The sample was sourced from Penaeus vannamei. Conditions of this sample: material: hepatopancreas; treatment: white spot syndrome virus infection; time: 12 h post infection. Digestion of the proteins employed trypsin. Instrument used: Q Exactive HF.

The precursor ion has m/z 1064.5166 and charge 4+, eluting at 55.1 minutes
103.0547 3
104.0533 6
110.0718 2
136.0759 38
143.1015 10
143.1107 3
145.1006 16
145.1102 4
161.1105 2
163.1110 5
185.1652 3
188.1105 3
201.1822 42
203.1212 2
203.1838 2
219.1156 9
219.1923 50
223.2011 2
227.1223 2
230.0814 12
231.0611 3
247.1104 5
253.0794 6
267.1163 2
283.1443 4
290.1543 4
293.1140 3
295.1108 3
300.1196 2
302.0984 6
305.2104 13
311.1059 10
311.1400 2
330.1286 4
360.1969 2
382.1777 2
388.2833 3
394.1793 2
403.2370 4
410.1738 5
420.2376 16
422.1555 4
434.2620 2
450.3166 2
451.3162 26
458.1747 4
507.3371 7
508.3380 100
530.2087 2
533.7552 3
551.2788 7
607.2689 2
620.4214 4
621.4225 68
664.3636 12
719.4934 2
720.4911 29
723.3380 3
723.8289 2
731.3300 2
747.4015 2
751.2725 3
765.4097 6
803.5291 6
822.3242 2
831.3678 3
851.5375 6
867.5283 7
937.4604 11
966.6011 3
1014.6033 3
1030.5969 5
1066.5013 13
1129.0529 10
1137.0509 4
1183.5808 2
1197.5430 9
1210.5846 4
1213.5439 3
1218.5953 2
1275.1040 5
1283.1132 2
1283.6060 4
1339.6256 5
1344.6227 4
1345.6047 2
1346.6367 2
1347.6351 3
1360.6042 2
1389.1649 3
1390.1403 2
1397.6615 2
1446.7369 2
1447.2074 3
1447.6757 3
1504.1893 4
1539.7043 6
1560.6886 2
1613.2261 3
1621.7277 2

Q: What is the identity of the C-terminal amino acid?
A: It is lysine (K).

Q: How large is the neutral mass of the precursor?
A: Subtract 1.00728 from the m/z and multiply the result by 4: 4254.037 Da.

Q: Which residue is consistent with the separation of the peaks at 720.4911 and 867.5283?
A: gap=147.0372; residue=methionine (M) with oxidation; residue mass=147.0354

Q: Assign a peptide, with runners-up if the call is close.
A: {"[iTRAQ8plex]-DMLTGDEMFTDTYK[iTRAQ8plex]YEEVDDAFYM[Oxidation]VIGK[iTRAQ8plex]": "99%"}

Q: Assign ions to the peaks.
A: M immonium (104.0533) | Y immonium (136.0759) | int(M[Oxidation]V-CO) (219.1156) | int(DD) (231.0611) | int(M[Oxidation]V) (247.1104) | int(FY-CO) (283.1443) | int(YE) (293.1140) | int(GDE) (302.0984) | whole tag (305.2104) | int(YM[Oxidation]) (311.1059) | int(FY) (311.1400) | int(VDD) (330.1286) | int(M[Oxidation]VI) (360.1969) | int(AFY) (382.1777) | int(YM[Oxidation]V) (410.1738) | b1 (420.2376) | int(YEE) (422.1555) | y5^2+ (434.2620) | y1 (451.3162) | int(FYM[Oxidation]) (458.1747) | y2 (508.3380) | b2 (551.2788) | y3 (621.4225) | b3 (664.3636) | y4 (720.4911) | b4-H2O (747.4015) | b4 (765.4097) | y5-CH4SO (803.5291) | y5 (867.5283) | b6 (937.4604) | y6 (1030.5969) | b7 (1066.5013) | b14^2+ (1129.0529) | b8 (1197.5430) | b15^2+ (1210.5846) | b16^2+ (1275.1040) | b17^2+ (1339.6256) | b9 (1344.6227) | b18^2+ (1389.1649) | b20^2+ (1504.1893) | b21^2+ (1539.7043) | b11 (1560.6886) | b22^2+ (1613.2261)

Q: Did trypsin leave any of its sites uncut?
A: The sequence shows 1: after K14.

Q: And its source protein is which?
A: Translationally-controlled tumor protein homolog (C7M84_017393, A0A3R7SKF0), residues 41 to 68 (not unique: other genes encoding it, 1).